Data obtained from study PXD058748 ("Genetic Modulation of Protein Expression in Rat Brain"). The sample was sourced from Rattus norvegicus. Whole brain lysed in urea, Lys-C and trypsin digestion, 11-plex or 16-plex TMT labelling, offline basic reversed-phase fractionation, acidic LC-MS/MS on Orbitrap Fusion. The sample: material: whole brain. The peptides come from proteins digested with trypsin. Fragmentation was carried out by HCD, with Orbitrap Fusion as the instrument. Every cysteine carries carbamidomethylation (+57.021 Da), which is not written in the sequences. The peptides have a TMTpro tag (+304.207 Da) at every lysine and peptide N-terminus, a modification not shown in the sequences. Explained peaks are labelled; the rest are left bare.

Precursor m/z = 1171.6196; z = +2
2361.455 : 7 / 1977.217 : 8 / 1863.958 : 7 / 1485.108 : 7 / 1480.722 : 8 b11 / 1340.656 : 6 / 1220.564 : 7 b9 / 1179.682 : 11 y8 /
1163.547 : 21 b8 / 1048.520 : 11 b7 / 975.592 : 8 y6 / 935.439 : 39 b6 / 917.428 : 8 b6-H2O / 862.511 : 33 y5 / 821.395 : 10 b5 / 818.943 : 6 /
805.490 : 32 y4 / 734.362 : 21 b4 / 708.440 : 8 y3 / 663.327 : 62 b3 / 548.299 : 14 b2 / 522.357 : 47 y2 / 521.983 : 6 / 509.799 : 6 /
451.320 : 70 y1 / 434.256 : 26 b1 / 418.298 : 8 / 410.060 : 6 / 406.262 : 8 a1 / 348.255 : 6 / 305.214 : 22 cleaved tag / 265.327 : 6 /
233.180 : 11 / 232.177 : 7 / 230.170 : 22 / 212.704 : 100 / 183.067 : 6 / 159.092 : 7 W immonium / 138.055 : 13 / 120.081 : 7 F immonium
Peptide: ENDASNIDGFLGPWAK
Chance of being right: 99%
Competing matches: n/a
Modified residues: only the fixed ones
Formula: C93[13C]14H162N22[15N]4O32
Theoretical neutral mass: 2341.2200 Da
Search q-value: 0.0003
From protein: Pre-mRNA-processing factor 17 (Cdc40, B2RYC1)
Residues: 183-198
Organism: Rattus norvegicus
Measured neutral mass: 2341.225 Da